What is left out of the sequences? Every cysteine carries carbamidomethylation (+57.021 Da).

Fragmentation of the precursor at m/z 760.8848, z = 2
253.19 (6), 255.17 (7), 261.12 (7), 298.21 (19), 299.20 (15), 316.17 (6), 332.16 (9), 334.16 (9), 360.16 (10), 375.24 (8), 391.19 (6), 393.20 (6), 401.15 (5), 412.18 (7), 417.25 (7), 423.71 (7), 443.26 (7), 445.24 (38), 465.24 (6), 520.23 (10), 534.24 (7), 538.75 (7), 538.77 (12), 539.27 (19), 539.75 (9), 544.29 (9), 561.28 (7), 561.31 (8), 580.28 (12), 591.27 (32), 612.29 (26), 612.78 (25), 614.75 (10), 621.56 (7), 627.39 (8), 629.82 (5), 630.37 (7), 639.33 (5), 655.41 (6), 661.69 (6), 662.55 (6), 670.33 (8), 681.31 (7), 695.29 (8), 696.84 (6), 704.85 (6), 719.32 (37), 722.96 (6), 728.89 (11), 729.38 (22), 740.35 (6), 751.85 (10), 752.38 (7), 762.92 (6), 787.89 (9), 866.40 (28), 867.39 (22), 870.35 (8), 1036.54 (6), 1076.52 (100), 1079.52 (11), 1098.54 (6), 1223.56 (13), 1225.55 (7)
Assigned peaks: 391.19 y3 +TDR | 520.23 y4 +E | 591.27 y5 +A | 719.32 y6 +Q | 360.16 y6^2+ | 866.40 y7 +F | 1076.52 y9 +PL | 538.77 y9^2+ | 1223.56 y10 +M[+15.9949] | 612.29 y10^2+ | 298.21 b3 +IAL | 445.24 b4 +M[+15.9949] | 580.28 y10-CH4SO^2+ | 417.25 a4 | 728.89 precursor-CH4SO^2+ | 752.38 precursor-NH3^2+
Putative IDs:
1. IALM[+15.9949]PLFQAETDR - very high
Mods: oxidation on M4; Theoretical neutral mass: 1519.7705 Da; Error: -10.1 ppm; Explained intensity: 47%; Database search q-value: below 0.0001

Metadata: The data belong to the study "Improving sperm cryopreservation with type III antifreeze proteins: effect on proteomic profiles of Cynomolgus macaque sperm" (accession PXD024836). Cleaved with trypsin. What were the spectra measured on? timsTOF Pro.